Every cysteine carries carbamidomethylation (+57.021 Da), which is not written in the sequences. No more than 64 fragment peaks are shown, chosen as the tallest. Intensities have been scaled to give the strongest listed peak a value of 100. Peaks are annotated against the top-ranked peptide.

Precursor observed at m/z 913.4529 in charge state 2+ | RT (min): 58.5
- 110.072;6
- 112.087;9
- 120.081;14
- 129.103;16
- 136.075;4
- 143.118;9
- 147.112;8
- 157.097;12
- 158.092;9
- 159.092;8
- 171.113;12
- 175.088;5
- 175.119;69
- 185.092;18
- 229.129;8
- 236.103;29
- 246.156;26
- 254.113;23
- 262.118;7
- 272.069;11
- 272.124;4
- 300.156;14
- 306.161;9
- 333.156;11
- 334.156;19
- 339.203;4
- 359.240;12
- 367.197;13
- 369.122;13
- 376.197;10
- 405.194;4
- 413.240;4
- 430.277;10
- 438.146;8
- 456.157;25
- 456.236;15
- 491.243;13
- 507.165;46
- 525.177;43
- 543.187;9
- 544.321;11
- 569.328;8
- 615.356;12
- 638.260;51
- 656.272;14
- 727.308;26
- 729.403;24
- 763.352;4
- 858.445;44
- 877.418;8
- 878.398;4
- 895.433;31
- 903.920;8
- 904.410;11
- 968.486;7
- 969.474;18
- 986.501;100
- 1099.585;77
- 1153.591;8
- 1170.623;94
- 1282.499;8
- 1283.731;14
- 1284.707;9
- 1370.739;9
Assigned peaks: 175.119 y1; 246.156 y2; 359.240 y3; 430.277 y4; 544.321 y5; 615.356 y6; 729.403 y7; 858.445 y8; 986.501 y9; 1099.585 y10; 1170.623 y11; 1370.739 y13; 272.069 b2; 369.122 b3; 456.157 b4; 543.187 b5; 656.272 b6; 727.308 b7; 158.092 y1-NH3; 229.129 y2-NH3; 968.486 y9-H2O; 969.474 y9-NH3; 1153.591 y11-NH3; 438.146 b4-H2O; 525.177 b5-H2O; 638.260 b6-H2O; 157.097 int(PS-CO); 185.092 int(PS); 254.113 int(PSS-H2O); 272.124 int(PSS); 569.328 int(PSSLAI); 112.087 immonium R-NH3
Putative peptide: (-17.03)-QCPSSLAIQENANALAR, probability 0.90
Mods: cyclisation to pyroglutamate on the N-terminus | Elemental formula: C75H124N24O27S | Precursor error: +6.8 ppm | Source protein: Fructose-bisphosphate aldolase B (ALDOB, P05062) | Position in protein: 157-173 | Organism: Homo sapiens | Neutral mass: 1824.891 Da

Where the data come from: Origin (species): Homo sapiens. Conditions of this sample: material: liver tissue; method: LC-MS/MS, Q Exactive HF. Method used for fragmentation: HCD.